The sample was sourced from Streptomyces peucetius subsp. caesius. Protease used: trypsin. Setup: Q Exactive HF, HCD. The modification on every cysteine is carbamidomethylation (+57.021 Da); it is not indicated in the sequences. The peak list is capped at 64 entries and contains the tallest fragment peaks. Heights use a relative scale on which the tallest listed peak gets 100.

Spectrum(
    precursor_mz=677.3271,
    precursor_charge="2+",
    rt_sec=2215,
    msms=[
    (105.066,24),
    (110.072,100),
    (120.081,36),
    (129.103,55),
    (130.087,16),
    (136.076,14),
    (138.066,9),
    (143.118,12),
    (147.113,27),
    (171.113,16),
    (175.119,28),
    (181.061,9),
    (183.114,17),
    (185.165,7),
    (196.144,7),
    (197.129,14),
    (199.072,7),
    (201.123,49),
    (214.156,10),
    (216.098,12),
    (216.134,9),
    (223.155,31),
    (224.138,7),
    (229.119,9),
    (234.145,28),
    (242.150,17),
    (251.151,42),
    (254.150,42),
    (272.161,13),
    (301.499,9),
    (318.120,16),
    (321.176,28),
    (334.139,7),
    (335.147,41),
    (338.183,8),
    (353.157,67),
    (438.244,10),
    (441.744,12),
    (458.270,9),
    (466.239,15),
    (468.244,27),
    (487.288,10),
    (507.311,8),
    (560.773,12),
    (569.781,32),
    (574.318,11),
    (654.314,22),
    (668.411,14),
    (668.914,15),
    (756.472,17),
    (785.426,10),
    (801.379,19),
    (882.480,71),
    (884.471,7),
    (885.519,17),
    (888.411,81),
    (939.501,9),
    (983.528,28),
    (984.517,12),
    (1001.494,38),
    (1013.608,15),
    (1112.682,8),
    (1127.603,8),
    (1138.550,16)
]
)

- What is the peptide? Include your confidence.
  1. SQHLSFGEFSSK (confidence 99%)

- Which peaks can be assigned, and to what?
  - y1+ +K, 147.113
- y2+ +S, 234.145
- y3+ +S, 321.176
- y4+ +F, 468.244
- y6+ +GE, 654.314
- y7+ +F, 801.379
- y8+ +S, 888.411
- y9+ +L, 1001.494
- y10+ +H, 1138.550
- y10++, 569.781
- b2+ +SQ, 216.098
- b3+ +H, 353.157
- b4+ +L, 466.239
- y1-H2O+, 129.103
- y1-NH3+, 130.087
- y2-H2O+, 216.134
- y10-H2O++, 560.773
- b2-NH3+, 199.072
- b3-H2O+, 335.147
- a4+, 438.244
- int. LS-H2O, 183.114
- int. LS, 201.123
- int. HL-CO, 223.155
- int. HL, 251.151
- int. FGE, 334.139
- int. HLS, 338.183
- immonium H, 110.072
- immonium F, 120.081
Looks chimeric with: ASLVTPGGVNSPVR, 2+, precursor 677.38. Ions: y1+ 175.119, b3+ 272.161, y4+ 458.270, y8+ 785.426, y9+ 882.480, y10+ 983.528